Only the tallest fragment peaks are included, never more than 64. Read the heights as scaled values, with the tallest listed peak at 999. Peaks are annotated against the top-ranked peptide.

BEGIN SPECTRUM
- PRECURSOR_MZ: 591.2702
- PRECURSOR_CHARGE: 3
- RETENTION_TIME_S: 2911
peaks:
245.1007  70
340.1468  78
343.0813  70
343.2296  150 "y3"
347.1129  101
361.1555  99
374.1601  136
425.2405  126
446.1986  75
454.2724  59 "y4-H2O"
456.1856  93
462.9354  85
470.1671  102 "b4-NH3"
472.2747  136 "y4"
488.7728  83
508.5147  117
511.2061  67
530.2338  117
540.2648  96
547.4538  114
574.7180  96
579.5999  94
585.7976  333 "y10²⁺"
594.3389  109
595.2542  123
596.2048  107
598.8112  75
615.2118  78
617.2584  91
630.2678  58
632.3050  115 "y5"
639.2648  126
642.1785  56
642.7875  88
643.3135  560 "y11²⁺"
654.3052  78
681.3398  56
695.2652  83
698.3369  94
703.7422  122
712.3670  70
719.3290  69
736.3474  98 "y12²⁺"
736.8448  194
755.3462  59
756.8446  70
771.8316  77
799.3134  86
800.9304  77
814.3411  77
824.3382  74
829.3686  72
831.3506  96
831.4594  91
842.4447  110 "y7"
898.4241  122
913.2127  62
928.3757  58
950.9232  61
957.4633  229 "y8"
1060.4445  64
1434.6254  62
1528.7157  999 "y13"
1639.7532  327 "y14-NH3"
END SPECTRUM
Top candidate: DQGWDGRDPLC[+57.0215]EPVK
Assignment confidence: 99%
Other possibilities: none close
PTMs: carbamidomethylation on C11 | Molecular formula: C75H114N22O26S | Monoisotopic mass: 1770.7995 Da | Precursor mass error: -6.1 ppm | Bond coverage: 9 of 14 | Measured neutral mass: 1770.789 Da

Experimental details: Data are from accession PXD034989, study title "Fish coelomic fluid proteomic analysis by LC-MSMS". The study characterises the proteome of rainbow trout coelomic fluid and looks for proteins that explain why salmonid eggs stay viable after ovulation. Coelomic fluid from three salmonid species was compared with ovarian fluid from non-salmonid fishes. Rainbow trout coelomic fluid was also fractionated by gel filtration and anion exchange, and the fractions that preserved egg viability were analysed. Protease: trypsin. Acquisition instrument: timsTOF Pro.